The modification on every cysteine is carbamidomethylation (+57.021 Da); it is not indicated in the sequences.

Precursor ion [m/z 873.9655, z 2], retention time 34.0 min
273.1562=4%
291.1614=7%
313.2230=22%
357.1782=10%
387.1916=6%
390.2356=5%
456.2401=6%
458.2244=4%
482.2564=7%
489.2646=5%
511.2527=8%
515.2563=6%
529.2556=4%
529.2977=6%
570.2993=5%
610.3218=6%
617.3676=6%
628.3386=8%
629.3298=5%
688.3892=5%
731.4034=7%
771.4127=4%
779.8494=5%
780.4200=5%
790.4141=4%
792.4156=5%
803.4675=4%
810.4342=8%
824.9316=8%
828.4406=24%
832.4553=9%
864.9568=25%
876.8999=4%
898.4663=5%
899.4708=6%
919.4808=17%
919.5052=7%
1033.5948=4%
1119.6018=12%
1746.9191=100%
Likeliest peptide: VAGIDTASLSTGGNIVSGK
ID confidence: highly likely, 90%
Chemical formula: C73H127N21O28
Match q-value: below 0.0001
Organism: Brucella abortus
Precursor neutral mass: 1745.916 Da
Residues the ladder does not order: V1-D5, T6-A7, S8-L9, N14-I15, S17-K19
Peak identities:
1746.92: p
864.96: p-H2O 2+
828.44: b9
919.48: y10
1119.60: y12
357.18: int AGID
832.46: y9
810.43: b9-H2O
628.34: b7
291.16: y3
731.40: y8
610.32: b7-H2O
617.37: y6
456.24: b5
390.24: y4
273.16: y3-H2O

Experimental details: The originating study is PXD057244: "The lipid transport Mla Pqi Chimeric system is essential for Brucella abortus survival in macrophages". The biological material was derived from Brucella abortus. Sample details: material: cell lysate; extract: Strep-tag affinity pull-down of MpcA (MagStrep XT beads). Proteins were digested with trypsin. MS/MS acquired on timsTOF Pro.